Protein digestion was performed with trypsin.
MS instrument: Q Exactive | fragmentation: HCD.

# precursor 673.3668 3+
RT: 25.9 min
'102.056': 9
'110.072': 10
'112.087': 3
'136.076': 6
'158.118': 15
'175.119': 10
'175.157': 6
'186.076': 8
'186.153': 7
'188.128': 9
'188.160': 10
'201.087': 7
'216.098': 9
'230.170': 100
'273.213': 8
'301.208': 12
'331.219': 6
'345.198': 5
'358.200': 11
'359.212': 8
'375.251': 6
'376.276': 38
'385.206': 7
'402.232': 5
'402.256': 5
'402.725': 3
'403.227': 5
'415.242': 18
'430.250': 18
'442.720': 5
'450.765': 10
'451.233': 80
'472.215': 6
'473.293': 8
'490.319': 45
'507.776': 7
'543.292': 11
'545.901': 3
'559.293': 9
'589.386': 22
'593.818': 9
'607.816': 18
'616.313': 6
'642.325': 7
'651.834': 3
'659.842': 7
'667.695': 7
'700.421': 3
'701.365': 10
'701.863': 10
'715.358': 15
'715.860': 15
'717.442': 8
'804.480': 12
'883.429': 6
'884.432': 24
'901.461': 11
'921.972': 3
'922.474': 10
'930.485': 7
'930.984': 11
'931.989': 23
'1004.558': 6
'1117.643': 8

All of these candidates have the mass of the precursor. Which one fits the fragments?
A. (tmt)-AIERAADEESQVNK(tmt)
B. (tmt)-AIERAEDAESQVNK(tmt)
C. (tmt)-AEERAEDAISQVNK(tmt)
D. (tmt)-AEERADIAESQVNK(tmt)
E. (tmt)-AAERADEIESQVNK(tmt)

Option: D; peptide: (tmt)-AEERADIAESQVNK(tmt). How many b and y ions match? 9 for A, 11 for B, 11 for C, 17 for D and 9 for E.

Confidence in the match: highly likely, 90%
Explained peaks: 102.056 -> imm. E; 112.087 -> imm. R-17; 201.087 -> int AE; 216.098 -> int SQ; 230.170 -> intact tag; 273.213 -> a1; 301.208 -> b1; 358.200 -> b4(2+); 376.276 -> y1; 385.206 -> b5-17(2+); 402.256 -> a2; 430.250 -> b2; 442.720 -> b6-17(2+); 451.233 -> b6(2+); 472.215 -> int ERAD; 473.293 -> y2-17; 490.319 -> y2; 507.776 -> b7(2+); 543.292 -> b8(2+); 559.293 -> b3; 589.386 -> y3; 607.816 -> b9(2+); 642.325 -> b10-18(2+); 667.695 -> precursor-17(3+); 700.421 -> y4-17; 715.358 -> b11(2+); 715.860 -> b11(2+) isotope; 717.442 -> y4; 804.480 -> y5; 884.432 -> b6-17; 901.461 -> b6; 1004.558 -> y7; 1117.643 -> y8